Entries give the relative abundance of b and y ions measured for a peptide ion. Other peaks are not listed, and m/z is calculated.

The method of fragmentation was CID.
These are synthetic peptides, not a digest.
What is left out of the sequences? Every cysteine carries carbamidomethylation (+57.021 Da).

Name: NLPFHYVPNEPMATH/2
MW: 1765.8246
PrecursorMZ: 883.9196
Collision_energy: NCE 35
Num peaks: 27
257.124 2 y2
328.162 2 y3
459.202 1 y4
556.255 24 y5
606.296 16 b10++
609.314 7 b5
648.296 10 y11++
685.297 2 y6
720.342 3 b12++
721.830 2 y12++
755.861 5 b13++
770.356 100 y13++
772.378 20 b6
799.340 3 y7
806.385 5 b14++
826.898 15 y14++
871.446 41 b7
896.393 74 y8
995.461 26 y9
1082.542 3 b9
1158.525 21 y10
1211.584 21 b10
1295.584 12 y11
1439.678 4 b12
1510.715 9 b13
1539.705 6 y13
1611.762 10 b14

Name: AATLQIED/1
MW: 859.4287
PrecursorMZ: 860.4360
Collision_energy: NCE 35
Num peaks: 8
357.213 6 b4
485.272 13 b5
504.230 9 y4
598.356 54 b6
617.314 4 y5
718.362 12 y6
727.398 100 b7
789.399 8 y7

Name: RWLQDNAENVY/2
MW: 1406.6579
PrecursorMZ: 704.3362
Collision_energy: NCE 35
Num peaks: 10
281.150 1 y2
456.272 1 b3
507.244 1 b8++
564.265 15 b9++
584.330 2 b4
613.799 100 b10++
813.400 1 b6
884.437 2 b7
1013.480 4 b8
1127.523 4 b9

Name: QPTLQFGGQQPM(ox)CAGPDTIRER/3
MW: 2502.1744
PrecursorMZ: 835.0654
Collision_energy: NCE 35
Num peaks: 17
337.701 11 y5++
395.214 9 y6++
443.741 4 y7++
472.251 12 y8++
507.770 4 y9++
587.785 4 y10++
674.394 2 y5
709.829 46 y12++
773.859 12 y13++
829.420 21 b8
866.399 14 y15++
886.474 4 y7
894.909 70 y16++
968.444 100 y17++
1032.473 40 y18++
1089.015 5 y19++
1139.539 28 y20++

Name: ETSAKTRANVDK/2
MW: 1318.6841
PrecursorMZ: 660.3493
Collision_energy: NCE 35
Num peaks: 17
262.140 4 y2
361.208 1 y3
389.167 2 b4
466.270 3 y8++
529.783 8 b10++
545.304 10 y10++
546.288 5 y5
587.297 100 b11++
595.828 54 y11++
618.309 1 b6
702.389 3 y6
774.410 3 b7
803.437 9 y7
931.532 5 y8
959.490 2 b9
1058.559 6 b10
1173.586 14 b11

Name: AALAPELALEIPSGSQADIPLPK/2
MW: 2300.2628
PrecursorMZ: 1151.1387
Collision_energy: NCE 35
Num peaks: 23
454.302 10 y4
553.298 1 b6
567.386 4 y5
666.382 4 b7
682.413 2 y6
737.419 6 b8
753.451 4 y7
850.503 6 b9
881.509 2 y8
968.541 2 y9
979.546 26 b10
988.041 13 y19++
1023.560 2 y20++
1025.563 2 y10
1092.630 41 b11
1112.595 2 y11
1209.647 100 y12
1322.731 20 y13
1451.774 12 y14
1564.858 5 y15
1635.895 4 y16
1734.891 1 b18
1847.975 9 b19

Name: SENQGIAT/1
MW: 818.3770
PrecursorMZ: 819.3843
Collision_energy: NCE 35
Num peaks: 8
331.125 4 b3
459.183 9 b4
489.267 6 y5
516.205 5 b5
603.310 16 y6
629.289 100 b6
700.326 69 b7
732.352 2 y7

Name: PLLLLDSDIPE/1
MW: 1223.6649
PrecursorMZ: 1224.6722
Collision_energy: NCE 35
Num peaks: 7
437.312 1 b4
550.396 3 b5
665.423 10 b6
752.455 7 b7
867.482 44 b8
980.566 100 b9
1077.619 1 b10

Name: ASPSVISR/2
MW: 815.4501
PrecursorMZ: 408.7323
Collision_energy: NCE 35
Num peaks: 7
159.076 3 b2
175.119 1 y1
329.698 100 y6++
375.235 3 y3
442.230 2 b5
561.336 1 y5
658.388 12 y6

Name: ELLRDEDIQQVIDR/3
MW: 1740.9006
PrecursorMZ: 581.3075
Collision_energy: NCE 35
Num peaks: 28
290.146 15 y2
315.682 12 y5++
356.218 4 b3
378.698 4 b6++
379.711 27 y6++
403.230 100 y3
436.253 15 y7++
492.753 35 b8++
493.767 19 y8++
502.298 81 y4
512.319 8 b4
556.783 65 b9++
558.288 15 y9++
615.802 8 y10++
620.812 58 b10++
627.346 8 b5
630.357 85 y5
670.346 81 b11++
693.852 12 y11++
726.888 19 b12++
750.394 23 y12++
756.389 8 b6
758.416 42 y6
784.402 12 b13++
806.936 8 y13++
871.416 15 b7
984.500 19 b8
1112.558 4 b9

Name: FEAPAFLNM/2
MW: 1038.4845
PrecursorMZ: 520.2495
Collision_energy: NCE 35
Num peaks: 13
150.058 2 y1
264.101 25 y2
277.118 14 b2
348.155 33 b3
377.185 94 y3
445.208 10 b4
595.291 2 y5
663.314 100 b6
692.344 33 y6
763.381 6 y7
776.398 32 b7
890.441 19 b8
892.423 10 y8

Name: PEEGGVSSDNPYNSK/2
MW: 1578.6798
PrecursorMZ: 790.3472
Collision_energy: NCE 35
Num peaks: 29
227.103 4 b2
234.145 2 y2
348.188 7 y3
356.145 17 b3
413.167 4 b4
462.707 1 y8++
470.188 3 b5
511.251 3 y4
569.257 23 b6
608.304 48 y5
656.289 8 b7
677.299 4 y13++
722.347 41 y6
741.821 2 y14++
743.321 3 b8
837.374 14 y7
858.348 31 b9
924.406 29 y8
972.391 21 b10
1011.438 100 y9
1069.443 1 b11
1110.506 13 y10
1167.528 13 y11
1224.549 30 y12
1232.507 6 b12
1346.550 8 b13
1353.592 32 y13
1433.582 2 b14
1482.634 2 y14